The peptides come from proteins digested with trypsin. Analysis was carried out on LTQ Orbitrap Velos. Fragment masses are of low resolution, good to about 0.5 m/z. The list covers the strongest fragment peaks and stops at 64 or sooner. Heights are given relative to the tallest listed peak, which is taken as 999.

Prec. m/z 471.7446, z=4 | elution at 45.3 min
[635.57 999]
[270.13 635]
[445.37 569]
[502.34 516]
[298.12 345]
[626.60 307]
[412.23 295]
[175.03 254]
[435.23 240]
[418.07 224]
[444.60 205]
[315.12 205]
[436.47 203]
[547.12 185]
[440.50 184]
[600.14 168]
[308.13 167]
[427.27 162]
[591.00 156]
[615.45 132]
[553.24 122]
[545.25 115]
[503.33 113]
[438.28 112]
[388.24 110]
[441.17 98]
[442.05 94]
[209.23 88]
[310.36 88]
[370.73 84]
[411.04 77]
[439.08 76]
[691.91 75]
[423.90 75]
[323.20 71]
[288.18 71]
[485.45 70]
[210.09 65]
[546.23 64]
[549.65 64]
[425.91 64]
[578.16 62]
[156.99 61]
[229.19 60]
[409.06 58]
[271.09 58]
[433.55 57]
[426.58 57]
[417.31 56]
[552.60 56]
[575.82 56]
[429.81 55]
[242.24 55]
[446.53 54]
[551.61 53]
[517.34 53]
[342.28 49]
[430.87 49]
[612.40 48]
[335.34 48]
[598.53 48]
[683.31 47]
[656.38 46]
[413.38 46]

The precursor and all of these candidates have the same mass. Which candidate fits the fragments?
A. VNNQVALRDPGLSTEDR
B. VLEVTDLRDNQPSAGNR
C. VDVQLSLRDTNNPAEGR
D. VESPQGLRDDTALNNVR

Answer: D, VESPQGLRDDTALNNVR.

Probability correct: 99%
Fragment ions:
y1: 175.03
b2: 229.19
a3: 288.18
b3-H2O: 298.12
y3: 388.24
y4: 502.34
y4 isotope: 503.33
b11-H2O++: 591.00
b11++: 600.14
y5: 615.45
b12-H2O++: 626.60
b12++: 635.57
b13++: 691.91